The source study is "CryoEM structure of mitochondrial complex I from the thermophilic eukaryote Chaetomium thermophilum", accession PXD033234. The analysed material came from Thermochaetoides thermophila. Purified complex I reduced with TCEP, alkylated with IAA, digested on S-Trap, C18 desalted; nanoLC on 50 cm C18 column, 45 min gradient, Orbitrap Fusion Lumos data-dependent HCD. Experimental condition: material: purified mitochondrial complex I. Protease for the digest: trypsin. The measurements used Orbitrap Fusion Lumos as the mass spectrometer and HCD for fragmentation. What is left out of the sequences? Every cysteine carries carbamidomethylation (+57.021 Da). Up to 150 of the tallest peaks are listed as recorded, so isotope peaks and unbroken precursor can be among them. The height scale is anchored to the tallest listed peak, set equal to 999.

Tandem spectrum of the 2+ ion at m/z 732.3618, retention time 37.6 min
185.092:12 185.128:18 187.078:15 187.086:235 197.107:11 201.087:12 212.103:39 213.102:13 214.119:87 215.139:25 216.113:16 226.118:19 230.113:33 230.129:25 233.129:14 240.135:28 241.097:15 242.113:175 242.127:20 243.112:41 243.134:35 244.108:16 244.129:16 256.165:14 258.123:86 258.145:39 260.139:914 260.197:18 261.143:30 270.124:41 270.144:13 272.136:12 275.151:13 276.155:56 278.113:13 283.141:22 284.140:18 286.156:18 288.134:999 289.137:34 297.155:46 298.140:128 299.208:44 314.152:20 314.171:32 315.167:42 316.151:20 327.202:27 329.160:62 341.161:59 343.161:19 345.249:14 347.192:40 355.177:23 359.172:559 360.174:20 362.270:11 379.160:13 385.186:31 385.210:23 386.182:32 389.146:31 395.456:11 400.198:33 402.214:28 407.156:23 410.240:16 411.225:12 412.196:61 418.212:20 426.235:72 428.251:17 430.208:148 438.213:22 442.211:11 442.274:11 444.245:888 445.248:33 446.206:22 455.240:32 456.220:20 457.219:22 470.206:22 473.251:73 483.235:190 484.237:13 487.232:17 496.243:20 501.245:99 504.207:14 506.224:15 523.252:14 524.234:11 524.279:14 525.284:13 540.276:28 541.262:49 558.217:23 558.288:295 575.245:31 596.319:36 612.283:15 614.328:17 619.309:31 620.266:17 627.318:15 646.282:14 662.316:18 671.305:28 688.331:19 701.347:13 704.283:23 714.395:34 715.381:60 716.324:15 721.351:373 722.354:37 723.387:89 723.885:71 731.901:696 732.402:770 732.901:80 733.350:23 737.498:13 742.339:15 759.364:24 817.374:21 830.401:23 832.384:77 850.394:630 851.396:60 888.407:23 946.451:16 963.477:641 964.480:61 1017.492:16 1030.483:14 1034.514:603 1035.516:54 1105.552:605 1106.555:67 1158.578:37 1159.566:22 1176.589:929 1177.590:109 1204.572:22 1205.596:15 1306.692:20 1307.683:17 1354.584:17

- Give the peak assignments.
  276.155 y2
347.192 y3
444.245 y4
558.288 y5
721.351 y6
850.394 y7
963.477 y8
1034.514 y9
1105.552 y10
1176.589 y11
288.134 b2
359.172 b3
430.208 b4
501.245 b5
614.328 b6
258.145 y2-H2O
426.235 y4-H2O
540.276 y5-H2O
541.262 y5-NH3
832.384 y7-H2O
946.451 y8-NH3
1017.492 y9-NH3
1158.578 y11-H2O
1159.566 y11-NH3
270.124 b2-H2O
341.161 b3-H2O
412.196 b4-H2O
483.235 b5-H2O
596.319 b6-H2O
260.139 a2
402.214 a4
473.251 a5
185.128 int. AI
201.087 int. AE
212.103 int. NP
214.119 int. AAA
215.139 int. IE-CO
230.129 int. WA-CO
243.134 int. IE
256.165 int. AAI
258.123 int. WA
278.113 int. YN
283.141 int. NPA
298.140 int. PAE
314.171 int. AIE
327.202 int. AAAI
329.160 int. WAA
385.210 int. AAIE
389.146 int. EYN-H2O
400.198 int. WAAA
407.156 int. EYN
446.206 int. YNPA
504.207 int. EYNP
261.143 a2 isotope
289.137 b2 isotope
360.174 b3 isotope
445.248 y4 isotope
484.237 b5-H2O isotope
722.354 y6 isotope
851.396 y7 isotope
964.480 y8 isotope
1035.516 y9 isotope
1106.555 y10 isotope
1177.590 y11 isotope

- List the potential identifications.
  {"TWAAAIEYNPAEK": "confident"}

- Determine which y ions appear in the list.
  y2, y3, y4, y5, y6, y7, y8, y9, y10 and y11.